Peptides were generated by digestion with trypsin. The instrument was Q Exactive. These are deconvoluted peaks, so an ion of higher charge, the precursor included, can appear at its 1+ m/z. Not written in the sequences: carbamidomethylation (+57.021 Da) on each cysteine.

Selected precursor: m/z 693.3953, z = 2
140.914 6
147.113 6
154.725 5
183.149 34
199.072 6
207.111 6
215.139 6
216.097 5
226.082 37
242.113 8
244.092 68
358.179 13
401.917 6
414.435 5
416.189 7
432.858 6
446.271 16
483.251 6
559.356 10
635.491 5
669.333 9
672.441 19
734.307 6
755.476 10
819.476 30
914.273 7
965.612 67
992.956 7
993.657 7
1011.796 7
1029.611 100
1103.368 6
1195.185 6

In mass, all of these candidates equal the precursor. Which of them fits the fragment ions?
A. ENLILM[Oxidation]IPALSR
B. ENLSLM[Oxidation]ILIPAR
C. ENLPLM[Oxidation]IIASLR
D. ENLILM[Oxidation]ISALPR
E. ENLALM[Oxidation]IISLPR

Answer: C

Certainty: 0.99
Fragment ions:
446.271 → y4
559.356 → y5
672.441 → y6
819.476 → y7
1029.611 → y9
244.092 → b2
755.476 → y7-CH4SO
965.612 → y9-CH4SO
226.082 → b2-H2O
216.097 → a2
358.179 → PLM[Oxidation] internal